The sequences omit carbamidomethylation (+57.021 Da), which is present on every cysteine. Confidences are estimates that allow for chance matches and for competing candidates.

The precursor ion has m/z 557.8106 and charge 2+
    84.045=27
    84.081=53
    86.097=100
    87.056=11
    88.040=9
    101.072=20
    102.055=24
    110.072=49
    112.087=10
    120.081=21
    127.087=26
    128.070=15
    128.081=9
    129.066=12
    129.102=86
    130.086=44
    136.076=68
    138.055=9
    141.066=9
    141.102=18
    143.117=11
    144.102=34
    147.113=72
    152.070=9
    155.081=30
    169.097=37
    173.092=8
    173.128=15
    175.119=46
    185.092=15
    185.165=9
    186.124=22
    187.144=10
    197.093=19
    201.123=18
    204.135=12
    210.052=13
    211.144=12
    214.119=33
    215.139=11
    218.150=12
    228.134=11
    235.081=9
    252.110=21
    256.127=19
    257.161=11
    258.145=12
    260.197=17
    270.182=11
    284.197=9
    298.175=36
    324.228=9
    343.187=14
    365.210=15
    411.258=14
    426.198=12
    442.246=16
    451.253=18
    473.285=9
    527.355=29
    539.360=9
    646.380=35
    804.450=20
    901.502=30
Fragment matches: 147.11 is y1; 260.20 is y2; 646.38 is y6; 804.45 is y8; 901.50 is y9; 451.25 is y9^2; 214.12 is b2; 129.10 is y1-H2O; 130.09 is y1-NH3; 365.21 is y7-H2O^2; 442.25 is y9-H2O^2; 197.09 is b2-NH3; 186.12 is a2; 256.13 is PGT internal; 84.08 is immonium K-NH3; 86.10 is immonium L/I; 87.06 is immonium N
Matches:
1) VNPGTPSTTIK (confident)
Elemental formula: C48H83N13O17
Theoretical neutral mass: 1113.6030 Da
Explained intensity: 42%
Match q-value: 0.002
Protein: TPX2 domain-containing protein (tpxl-1, G5EDE7)
Species: Caenorhabditis elegans
Measured neutral mass: 1113.607 Da
Order not fixed by the main ion series: V1-N2, G4-T5, P6-T9

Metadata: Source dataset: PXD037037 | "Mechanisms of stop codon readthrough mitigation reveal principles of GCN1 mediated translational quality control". The study covers Caenorhabditis elegans and Homo sapiens. Proteins were subjected to digestion with trypsin. These are HCD spectra acquired on Q Exactive HF.